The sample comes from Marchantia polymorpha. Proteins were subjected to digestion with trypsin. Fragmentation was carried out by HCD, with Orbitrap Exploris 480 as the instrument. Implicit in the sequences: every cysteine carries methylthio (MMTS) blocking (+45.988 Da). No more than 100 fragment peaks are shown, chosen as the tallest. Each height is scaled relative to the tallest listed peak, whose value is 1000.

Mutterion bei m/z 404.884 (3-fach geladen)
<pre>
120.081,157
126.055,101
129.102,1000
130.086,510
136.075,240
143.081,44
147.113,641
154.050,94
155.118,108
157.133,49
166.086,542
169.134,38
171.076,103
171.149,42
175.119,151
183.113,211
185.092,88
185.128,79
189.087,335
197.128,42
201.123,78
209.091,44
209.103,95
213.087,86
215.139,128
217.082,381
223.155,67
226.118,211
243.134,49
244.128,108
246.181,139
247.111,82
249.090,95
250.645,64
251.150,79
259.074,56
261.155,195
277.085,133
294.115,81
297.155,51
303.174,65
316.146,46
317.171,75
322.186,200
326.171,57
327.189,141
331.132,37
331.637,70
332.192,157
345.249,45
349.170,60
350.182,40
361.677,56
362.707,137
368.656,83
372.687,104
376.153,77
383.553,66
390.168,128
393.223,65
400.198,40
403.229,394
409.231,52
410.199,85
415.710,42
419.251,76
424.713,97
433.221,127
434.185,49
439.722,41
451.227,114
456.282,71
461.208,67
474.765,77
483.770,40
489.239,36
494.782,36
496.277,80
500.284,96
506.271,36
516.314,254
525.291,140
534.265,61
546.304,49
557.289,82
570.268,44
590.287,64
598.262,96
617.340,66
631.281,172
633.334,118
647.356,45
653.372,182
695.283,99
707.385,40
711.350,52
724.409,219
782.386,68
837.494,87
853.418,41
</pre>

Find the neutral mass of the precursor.
It is 1211.630 Da, since (m/z − 1.00728) × 3 gives that value.

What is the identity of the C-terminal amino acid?
Lysine (K).

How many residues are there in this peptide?
Residues: 11.

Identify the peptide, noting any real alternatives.
VM(ox)ELAHIAANK
Reliability: confident, 99%

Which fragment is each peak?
{"129.102": "y_1-H2O", "130.086": "y_1-NH3", "147.113": "y_1", "183.113": "b_2-CH4SO", "244.128": "y_2-NH3", "247.111": "b_2", "261.155": "y_2", "322.186": "internal LAH", "327.189": "y_6++", "332.192": "y_3", "349.170": "b_6++", "362.707": "y_7++", "376.153": "b_3", "383.553": "p-CH4SO+++", "390.168": "internal M(ox)EL", "393.223": "internal AHIA", "403.229": "y_4", "419.251": "y_8++", "451.227": "internal ELAH", "461.208": "internal M(ox)ELA", "474.765": "y_9-H2O++", "483.770": "y_9++", "489.239": "b_4", "496.277": "b_5-CH4SO", "516.314": "y_5", "525.291": "y_10-CH4SO++", "557.289": "y_10++", "633.334": "b_6-CH4SO", "653.372": "y_6", "707.385": "y_7-NH3", "724.409": "y_7", "837.494": "y_8"}

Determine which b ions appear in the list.
b2, b3, b4 and b6.